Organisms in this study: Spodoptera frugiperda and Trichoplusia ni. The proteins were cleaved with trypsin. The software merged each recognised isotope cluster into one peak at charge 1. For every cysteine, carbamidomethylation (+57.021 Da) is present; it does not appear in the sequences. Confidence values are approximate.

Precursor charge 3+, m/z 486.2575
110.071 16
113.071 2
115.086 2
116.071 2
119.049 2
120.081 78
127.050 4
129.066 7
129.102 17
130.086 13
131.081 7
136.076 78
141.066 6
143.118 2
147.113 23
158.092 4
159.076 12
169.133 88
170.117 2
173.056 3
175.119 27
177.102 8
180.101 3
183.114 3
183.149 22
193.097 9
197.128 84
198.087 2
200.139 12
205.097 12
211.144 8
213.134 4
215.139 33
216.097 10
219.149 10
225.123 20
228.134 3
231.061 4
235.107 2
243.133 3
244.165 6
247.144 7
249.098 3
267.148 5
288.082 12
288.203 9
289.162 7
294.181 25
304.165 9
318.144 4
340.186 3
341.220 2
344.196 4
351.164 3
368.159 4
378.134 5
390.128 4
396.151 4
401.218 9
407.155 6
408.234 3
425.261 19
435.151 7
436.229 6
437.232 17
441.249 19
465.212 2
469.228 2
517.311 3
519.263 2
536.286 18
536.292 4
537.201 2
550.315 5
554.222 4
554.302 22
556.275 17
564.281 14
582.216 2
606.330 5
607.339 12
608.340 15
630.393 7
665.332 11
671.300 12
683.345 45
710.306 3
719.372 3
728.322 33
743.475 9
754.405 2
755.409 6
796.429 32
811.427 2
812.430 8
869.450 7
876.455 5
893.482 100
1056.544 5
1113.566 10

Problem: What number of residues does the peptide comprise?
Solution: 12 residues.

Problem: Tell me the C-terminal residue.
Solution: That is arginine (R).

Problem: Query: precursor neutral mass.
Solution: It comes to 1455.751 Da, via (m/z − 1.00728) × 3.

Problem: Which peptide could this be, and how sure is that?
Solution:
1. PVFGYPLEEHLR 99%

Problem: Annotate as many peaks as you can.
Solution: y7 (893.482); a2 (169.133); b2 (197.128); imm Y (136.076); imm F (120.081); y5 (683.345); int LE-CO (215.139); y6 (796.429); y1 (175.119); int PL-CO (183.149); y4 (554.302); int LE-H2O (225.123); y3 (425.261); a5 (536.286); imm H (110.071); b5 (564.281); int FG (205.097); y5-H2O (665.332); y9 (1113.566); int VF-CO (219.149); b4 (401.218); int VFG (304.165); y2 (288.203); int PL (211.144); int FG-CO (177.102); int VF (247.144); y7-NH3 (876.455); y8 (1056.544); y4-H2O (536.292); int FGY (368.159); y1-NH3 (158.092); y3++ (213.134); int EEH (396.151); b3 (344.196); int GYP (318.144); int PLEEHL (719.372); int LE (243.133); y3-NH3 (408.234); int PLE (340.186); int PLEE (469.228); int FGYP (465.212)

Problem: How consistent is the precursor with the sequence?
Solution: From the calculated m/z, 486.2576, an error of -0.3 ppm follows.

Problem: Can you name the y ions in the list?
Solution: y1, y2, y3, y4, y5, y6, y7, y8 and y9.

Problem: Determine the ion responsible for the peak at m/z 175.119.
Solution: You are looking at y1 at m/z 175.119, which corresponds to the last residue (R), charge 1+.

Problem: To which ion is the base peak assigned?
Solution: Assignment for m/z 893.482: y7, i.e. the last 7 residues (PLEEHLR), charge 1+.